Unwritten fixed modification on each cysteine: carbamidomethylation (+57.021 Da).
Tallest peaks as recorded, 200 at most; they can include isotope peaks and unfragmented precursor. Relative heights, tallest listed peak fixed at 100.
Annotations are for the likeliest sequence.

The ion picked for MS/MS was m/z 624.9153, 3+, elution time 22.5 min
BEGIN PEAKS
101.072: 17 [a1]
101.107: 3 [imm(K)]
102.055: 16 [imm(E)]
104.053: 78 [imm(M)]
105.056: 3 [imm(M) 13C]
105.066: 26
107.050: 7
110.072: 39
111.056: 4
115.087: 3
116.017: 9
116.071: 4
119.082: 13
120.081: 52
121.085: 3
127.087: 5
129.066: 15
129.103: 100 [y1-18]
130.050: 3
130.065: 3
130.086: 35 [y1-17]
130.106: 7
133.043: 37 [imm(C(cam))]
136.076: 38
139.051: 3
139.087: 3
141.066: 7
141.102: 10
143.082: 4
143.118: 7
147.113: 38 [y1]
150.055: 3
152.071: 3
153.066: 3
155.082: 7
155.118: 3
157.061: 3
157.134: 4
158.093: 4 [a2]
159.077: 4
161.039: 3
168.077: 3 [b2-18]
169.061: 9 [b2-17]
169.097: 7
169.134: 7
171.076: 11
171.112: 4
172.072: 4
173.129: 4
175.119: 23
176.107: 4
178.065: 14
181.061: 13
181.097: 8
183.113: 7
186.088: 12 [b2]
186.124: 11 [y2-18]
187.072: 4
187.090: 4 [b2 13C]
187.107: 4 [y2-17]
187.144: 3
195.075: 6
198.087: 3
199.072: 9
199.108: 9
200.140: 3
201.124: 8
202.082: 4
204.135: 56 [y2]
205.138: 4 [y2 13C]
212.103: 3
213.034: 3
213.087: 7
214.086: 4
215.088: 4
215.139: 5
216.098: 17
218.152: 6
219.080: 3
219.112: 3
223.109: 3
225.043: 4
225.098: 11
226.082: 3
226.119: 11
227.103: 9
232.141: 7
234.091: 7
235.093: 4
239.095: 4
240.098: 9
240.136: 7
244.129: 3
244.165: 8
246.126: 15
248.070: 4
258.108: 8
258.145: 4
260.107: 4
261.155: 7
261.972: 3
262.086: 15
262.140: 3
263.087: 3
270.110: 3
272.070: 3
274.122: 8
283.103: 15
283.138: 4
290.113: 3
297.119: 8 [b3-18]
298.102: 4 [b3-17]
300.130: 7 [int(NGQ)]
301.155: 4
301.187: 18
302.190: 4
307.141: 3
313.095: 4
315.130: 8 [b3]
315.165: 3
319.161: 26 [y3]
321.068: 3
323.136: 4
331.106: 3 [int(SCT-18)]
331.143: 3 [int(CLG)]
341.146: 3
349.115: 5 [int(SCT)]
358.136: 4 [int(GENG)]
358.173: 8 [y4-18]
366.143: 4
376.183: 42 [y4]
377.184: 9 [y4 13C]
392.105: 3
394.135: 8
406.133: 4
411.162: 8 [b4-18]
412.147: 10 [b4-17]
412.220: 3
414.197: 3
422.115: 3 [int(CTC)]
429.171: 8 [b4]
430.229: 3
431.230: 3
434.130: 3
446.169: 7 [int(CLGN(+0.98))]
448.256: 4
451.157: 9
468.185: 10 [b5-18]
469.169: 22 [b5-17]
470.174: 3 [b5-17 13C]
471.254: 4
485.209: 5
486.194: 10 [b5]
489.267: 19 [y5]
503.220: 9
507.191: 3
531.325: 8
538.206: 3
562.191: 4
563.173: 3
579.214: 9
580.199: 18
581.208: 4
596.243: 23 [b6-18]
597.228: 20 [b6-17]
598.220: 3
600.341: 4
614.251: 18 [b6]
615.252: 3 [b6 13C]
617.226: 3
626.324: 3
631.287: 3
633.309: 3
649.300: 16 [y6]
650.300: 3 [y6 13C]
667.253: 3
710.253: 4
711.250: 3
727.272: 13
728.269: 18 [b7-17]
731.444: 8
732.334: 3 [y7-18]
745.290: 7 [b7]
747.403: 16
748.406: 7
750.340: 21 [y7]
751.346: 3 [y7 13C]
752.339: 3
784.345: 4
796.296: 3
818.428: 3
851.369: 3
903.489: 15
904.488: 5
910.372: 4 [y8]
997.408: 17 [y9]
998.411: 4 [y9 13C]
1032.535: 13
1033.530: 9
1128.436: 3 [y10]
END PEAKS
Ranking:
  QGENGQMMSCTCLGN(+0.98)GK (confidence 99%)
Modifications: deamidation on N15
Elemental formula: C70H117N23O29S4
Calculated mass: 1871.7270 Da
Matched intensity: 45%
Backbone bonds with an ion: 15 of 16
Protein: Fibronectin (FN1, P02751)
Organism: Homo sapiens
Observed mass: 1871.724 Da
Residues the ladder does not order: Q1-G2

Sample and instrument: Species: Homo sapiens. The proteins had been digested by trypsin. For these spectra the fragmentation method was HCD.